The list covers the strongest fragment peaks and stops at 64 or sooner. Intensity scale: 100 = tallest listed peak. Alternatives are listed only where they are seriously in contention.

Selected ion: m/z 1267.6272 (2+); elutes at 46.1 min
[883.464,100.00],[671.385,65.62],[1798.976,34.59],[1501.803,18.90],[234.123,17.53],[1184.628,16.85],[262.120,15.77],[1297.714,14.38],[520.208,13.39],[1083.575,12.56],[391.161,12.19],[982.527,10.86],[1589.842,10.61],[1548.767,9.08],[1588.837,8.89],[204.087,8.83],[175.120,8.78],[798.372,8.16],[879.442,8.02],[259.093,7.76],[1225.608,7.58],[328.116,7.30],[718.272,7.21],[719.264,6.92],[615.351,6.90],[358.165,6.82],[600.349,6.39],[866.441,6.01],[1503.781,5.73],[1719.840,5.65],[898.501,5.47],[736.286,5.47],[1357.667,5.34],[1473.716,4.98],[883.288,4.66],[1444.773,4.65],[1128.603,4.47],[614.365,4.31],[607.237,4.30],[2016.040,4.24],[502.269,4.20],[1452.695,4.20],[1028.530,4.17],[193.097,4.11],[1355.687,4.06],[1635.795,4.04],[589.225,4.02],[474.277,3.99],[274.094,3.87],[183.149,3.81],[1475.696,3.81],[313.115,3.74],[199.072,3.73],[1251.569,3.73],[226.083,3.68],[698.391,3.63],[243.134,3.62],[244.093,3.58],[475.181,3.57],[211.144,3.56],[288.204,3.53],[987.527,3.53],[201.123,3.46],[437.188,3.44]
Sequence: (+57.02)-GFEESEPLSGFLTTVPDGPTQLR
Match confidence: 70%
Neutral mass: 2533.240 Da
What each peak is: 175.120 (y1), 183.149 (internal-PL-CO), 201.123 (internal-LS), 211.144 (internal-PL), 234.123 (a2), 259.093 (internal-EE), 262.120 (b2), 288.204 (y2), 391.161 (b3), 502.269 (internal-PLSGF), 520.208 (b4), 589.225 (b5-H2O), 607.237 (b5), 614.365 (y5), 615.351 (internal-PLSGFL), 671.385 (y6), 718.272 (b6-H2O), 736.286 (b6), 866.441 (y8-NH3), 883.464 (y8), 982.527 (y9), 1083.575 (y10), 1184.628 (y11), 1297.714 (y12), 1444.773 (y13), 1501.803 (y14), 1588.837 (y15), 1589.842 (y15 13C), 1798.976 (y17)

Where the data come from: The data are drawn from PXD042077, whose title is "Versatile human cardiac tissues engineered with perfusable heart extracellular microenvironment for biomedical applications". Sampled organism(s): Sus scrofa domesticus. The peptides result from digestion with trypsin. Fragmentation was carried out by HCD, with Q Exactive HF as the instrument.